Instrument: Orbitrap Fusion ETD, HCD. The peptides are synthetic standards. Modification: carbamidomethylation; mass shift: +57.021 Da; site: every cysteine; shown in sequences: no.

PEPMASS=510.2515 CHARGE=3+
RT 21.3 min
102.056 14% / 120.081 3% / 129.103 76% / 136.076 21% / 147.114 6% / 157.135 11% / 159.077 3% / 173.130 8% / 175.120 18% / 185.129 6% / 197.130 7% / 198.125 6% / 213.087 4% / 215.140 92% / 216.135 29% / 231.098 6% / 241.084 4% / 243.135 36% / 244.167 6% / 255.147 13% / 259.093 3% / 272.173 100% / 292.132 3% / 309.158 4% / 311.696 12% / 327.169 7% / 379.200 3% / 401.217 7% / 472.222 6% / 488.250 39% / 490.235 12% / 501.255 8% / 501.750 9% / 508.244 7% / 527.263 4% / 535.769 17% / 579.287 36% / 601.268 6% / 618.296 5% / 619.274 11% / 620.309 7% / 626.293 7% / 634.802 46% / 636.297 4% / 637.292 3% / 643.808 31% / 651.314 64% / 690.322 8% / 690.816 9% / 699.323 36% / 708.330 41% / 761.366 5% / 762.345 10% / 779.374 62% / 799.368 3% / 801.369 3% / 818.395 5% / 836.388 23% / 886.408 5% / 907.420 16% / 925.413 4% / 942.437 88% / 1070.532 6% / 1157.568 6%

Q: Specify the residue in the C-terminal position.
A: Residue: arginine (R).

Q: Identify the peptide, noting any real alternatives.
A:
- LEESKYQYSEPR [99%]

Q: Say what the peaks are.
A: y(1) 175.120; y(2) 272.173; y(3) 401.217; y(4) 488.250; y(5) 651.314; y(6) 779.374; y(7) 942.437; y(8) 1070.532; y(8)^2 535.769; y(9) 1157.568; y(9)^2 579.287; y(10)^2 643.808; y(11)^2 708.330; b(2) 243.135; y(2)-17 255.147; y(6)-18 761.366; y(6)-17 762.345; y(7)-17 925.413; y(10)-18^2 634.802; y(11)-18^2 699.323; a(2) 215.140; int(SK-18) 198.125; int(SK) 216.135; int(EE-28) 231.098; int(EE-18) 241.084; int(EE) 259.093; int(YQ) 292.132; int(SKY) 379.200; int(ESKY) 508.244; Imm-E 102.056; Imm-Y 136.076